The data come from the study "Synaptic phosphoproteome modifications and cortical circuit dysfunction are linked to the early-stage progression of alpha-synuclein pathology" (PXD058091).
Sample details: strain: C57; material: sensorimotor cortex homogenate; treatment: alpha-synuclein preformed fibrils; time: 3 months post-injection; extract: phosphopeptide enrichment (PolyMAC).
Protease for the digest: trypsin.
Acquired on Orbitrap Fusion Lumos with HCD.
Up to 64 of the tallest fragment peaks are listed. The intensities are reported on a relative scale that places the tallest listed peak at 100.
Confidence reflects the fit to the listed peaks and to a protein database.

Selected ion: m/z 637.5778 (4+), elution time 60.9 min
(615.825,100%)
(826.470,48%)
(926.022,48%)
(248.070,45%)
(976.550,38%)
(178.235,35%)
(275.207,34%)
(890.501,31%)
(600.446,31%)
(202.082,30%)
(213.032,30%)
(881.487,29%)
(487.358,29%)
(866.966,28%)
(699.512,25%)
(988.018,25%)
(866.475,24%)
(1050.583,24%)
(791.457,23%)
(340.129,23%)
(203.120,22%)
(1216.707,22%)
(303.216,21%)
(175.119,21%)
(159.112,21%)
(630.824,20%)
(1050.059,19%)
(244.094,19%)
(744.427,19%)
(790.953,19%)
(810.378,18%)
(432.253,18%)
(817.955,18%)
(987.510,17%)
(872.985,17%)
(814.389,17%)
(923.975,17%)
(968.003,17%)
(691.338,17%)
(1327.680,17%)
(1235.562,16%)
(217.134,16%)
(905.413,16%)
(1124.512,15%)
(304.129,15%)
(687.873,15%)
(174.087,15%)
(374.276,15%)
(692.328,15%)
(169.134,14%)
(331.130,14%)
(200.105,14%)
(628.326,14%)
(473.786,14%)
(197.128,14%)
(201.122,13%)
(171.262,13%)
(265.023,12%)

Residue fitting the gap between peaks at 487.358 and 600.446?
The gap amounts to 113.088; the matching residue is leucine or isoleucine (L/I) at residue mass 113.084.

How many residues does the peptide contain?
Its length is 23 residues.

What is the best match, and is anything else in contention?
  SC(cam)SNFTAQALNHGTETEVLLVKK (99%)

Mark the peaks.
m/z 248.070: b2
m/z 275.207: y2
m/z 374.276: y3
m/z 487.358: y4
m/z 600.446: y5
m/z 699.512: y6
m/z 790.953: y14++
m/z 791.457: y14++ iso1
m/z 817.955: y15-NH3++
m/z 826.470: y15++
m/z 881.487: y16-H2O++
m/z 890.501: y16++
m/z 926.022: y17++
m/z 976.550: y18++
m/z 1216.707: y11

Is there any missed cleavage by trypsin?
1 (after K22).

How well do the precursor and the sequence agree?
m/z (calc) = 637.5772; error = +0.9 ppm.

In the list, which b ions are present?
b2.